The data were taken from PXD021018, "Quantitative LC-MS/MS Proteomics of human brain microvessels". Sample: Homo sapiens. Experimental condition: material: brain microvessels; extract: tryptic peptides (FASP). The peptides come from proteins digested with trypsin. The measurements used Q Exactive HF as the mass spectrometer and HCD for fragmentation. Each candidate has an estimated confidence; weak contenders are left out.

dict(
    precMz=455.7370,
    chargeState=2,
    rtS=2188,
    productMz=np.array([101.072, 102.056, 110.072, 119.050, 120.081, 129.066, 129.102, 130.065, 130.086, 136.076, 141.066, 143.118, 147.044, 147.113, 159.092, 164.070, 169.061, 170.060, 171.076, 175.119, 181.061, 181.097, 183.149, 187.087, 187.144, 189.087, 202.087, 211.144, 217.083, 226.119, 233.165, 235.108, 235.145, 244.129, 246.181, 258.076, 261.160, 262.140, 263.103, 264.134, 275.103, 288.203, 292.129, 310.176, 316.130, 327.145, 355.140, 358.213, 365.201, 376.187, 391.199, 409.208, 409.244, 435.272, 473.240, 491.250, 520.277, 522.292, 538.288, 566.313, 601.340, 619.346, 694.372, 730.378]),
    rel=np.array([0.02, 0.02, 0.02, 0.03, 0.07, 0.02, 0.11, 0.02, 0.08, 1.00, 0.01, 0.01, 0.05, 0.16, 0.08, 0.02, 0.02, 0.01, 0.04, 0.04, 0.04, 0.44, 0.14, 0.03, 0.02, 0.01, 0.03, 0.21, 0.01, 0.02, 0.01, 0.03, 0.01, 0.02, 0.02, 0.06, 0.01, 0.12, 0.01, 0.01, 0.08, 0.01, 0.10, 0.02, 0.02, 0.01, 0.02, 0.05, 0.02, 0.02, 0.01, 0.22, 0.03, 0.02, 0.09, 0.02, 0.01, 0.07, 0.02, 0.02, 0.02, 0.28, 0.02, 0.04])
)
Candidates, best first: {"YQPLFDK": "99%"}
Modifications: none; Theoretical neutral mass: 909.4596 Da; Explained intensity: 71%; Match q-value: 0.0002; Neutral mass: 909.459 Da; Peptide ends: one end was not made by the enzyme
Labelled peaks:
Imm-Q	101.072
Imm-F	120.081
y1-H2O	129.102
y1-NH3	130.086
Imm-Y	136.076
y1	147.113
int(PL-CO)	183.149
int(PL)	211.144
int(QP)	226.119
int(LF-CO)	233.165
int(FD-CO)	235.108
y2-H2O	244.129
int(LF)	261.160
y2	262.140
int(FD)	263.103
a2	264.134
b2-NH3	275.103
b2	292.129
y5 2+	310.176
int(PLF)	358.213
y6-H2O 2+	365.201
int(LFD)	376.187
y3-H2O	391.199
y3	409.208
int(PLFD)	473.240
y4	522.292
y5-H2O	601.340
y5	619.346
y6-NH3	730.378